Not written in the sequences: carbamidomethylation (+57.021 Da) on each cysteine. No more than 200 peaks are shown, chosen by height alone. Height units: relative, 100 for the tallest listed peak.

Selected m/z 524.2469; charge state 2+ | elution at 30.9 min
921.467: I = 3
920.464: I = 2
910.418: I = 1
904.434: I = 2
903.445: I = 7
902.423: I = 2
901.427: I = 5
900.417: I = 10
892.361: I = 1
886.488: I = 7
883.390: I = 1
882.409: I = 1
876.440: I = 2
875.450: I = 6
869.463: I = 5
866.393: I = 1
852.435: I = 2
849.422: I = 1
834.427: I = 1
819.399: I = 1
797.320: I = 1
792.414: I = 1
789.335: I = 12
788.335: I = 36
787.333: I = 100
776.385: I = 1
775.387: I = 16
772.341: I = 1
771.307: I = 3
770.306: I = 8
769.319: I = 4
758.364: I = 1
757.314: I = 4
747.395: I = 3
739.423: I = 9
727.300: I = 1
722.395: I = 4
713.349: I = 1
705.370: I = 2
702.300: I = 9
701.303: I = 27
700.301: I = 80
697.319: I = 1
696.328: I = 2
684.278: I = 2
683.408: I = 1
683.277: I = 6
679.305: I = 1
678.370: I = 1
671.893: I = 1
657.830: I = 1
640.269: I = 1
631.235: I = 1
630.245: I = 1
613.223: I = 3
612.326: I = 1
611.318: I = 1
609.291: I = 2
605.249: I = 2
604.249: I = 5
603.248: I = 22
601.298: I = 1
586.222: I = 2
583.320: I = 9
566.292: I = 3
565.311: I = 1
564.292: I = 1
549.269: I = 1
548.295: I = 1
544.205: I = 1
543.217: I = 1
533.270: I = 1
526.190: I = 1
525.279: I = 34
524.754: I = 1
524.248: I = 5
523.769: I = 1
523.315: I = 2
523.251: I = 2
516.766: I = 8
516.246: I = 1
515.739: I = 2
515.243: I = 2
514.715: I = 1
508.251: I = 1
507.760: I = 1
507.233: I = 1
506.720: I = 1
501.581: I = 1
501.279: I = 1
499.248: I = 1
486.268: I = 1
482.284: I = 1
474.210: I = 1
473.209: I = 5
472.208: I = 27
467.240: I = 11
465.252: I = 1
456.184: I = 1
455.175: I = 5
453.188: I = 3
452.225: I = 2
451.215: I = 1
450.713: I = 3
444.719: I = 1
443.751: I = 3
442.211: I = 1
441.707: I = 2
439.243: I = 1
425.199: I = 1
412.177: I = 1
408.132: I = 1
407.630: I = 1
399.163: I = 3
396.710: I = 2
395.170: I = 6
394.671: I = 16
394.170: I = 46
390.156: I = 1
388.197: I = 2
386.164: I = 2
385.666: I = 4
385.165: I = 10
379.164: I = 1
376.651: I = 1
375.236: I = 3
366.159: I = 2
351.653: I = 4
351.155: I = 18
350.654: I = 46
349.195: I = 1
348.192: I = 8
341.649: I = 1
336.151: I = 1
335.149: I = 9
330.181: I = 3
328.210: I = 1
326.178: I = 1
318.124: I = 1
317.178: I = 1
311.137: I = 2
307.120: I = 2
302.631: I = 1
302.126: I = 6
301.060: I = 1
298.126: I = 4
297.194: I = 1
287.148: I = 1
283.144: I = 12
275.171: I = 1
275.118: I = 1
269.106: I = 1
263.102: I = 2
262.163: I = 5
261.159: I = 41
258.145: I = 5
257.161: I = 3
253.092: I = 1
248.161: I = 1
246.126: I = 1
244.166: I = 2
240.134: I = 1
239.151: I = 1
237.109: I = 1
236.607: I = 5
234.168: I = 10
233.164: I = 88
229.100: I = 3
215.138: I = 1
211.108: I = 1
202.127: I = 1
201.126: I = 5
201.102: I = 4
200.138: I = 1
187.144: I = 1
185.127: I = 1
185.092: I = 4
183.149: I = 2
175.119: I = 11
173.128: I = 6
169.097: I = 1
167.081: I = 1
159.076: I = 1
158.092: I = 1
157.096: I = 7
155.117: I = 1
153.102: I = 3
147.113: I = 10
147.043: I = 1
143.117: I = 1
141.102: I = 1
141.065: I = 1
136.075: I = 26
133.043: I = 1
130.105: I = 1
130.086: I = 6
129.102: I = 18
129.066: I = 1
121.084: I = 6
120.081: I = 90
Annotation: 175.119: y1 | 335.149: y2 | 472.208: y3 | 603.248: y4 | 302.126: y4 2+ | 700.301: y5 | 350.654: y5 2+ | 787.333: y6 | 394.170: y6 2+ | 900.417: y7 | 450.713: y7 2+ | 261.159: b2 | 348.192: b3 | 713.349: b6 | 158.092: y1-NH3 | 318.124: y2-NH3 | 586.222: y4-NH3 | 683.277: y5-NH3 | 769.319: y6-H2O | 770.306: y6-NH3 | 385.165: y6-H2O 2+ | 882.409: y7-H2O | 883.390: y7-NH3 | 441.707: y7-H2O 2+ | 330.181: b3-H2O | 233.164: a2 | 515.243: prec-H2O 2+ | 524.248: prec 2+ | 157.096: int(SP-CO) | 167.081: int(SP-H2O) | 185.092: int(SP) | 229.100: int(PM) | 269.106: int(MH) | 366.159: int(PMH) | 453.188: int(SPMH) | 526.190: int(PMHC) | 120.081: imm(F) | 133.043: imm(C(cam)) | 121.084: imm(F) iso1 | 234.168: a2 iso1 | 262.163: b2 iso1 | 302.631: y4 2+ iso1 | 336.151: y2 iso1 | 349.195: b3 iso1 | 351.155: y5 2+ iso1 | 351.653: y5 2+ iso2 | 385.666: y6-H2O 2+ iso1 | 386.164: y6-H2O 2+ iso2 | 394.671: y6 2+ iso1 | 395.170: y6 2+ iso2 | 442.211: y7-H2O 2+ iso1 | 451.215: y7 2+ iso1 | 473.209: y3 iso1 | 474.210: y3 iso2 | 524.754: prec 2+ iso1 | 604.249: y4 iso1 | 605.249: y4 iso2 | 684.278: y5-NH3 iso1 | 701.303: y5 iso1 | 702.300: y5 iso2 | 771.307: y6-NH3 iso1 | 788.335: y6 iso1 | 789.335: y6 iso2 | 901.427: y7 iso1 | 902.423: y7 iso2
Match: FLSPMHCR
Est. probability: 0.99
Lower-ranked matches: none in contention
Chemical formula: C45H70N14O11S2
Error: +0.2 ppm
Precursor neutral mass: 1046.479 Da
Order not fixed by the main ion series: none

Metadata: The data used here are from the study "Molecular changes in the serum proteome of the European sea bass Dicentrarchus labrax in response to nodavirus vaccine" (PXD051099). The biological source of the sample is Dicentrarchus labrax. Conditions of this sample: material: blood serum. Digested with trypsin. Acquired on Orbitrap Exploris 480.